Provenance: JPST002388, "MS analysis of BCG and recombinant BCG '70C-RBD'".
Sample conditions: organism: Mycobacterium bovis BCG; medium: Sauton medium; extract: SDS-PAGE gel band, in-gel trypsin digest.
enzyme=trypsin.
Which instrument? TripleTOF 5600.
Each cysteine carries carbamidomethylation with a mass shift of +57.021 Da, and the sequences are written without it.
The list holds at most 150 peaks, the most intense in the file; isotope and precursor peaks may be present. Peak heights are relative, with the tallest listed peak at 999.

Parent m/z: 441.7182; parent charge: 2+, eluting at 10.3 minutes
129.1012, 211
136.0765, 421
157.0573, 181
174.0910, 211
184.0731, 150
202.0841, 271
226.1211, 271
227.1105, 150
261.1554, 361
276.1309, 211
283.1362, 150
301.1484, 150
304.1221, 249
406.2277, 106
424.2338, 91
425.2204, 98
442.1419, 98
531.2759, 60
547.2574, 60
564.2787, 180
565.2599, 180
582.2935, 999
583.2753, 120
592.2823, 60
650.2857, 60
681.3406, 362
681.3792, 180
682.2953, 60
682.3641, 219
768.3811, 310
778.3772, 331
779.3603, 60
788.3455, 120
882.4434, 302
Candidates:
#1 NSVGTYNK (highly likely)
PTMs: none; Precursor mass error: -2.8 ppm; Share of listed intensity explained: 48%; Bond coverage: 4 of 7; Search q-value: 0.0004; Neutral mass: 881.422 Da; Order taken from the database: G4-Y6, N7-K8
Labelled peaks:
129.1012,y1-H2O
136.0765,imm. Y
184.0731,b2-H2O
202.0841,b2
261.1554,y2
283.1362,b3-H2O
301.1484,b3
564.2787,y5-H2O
565.2599,y5-NH3
582.2935,y5
768.3811,y7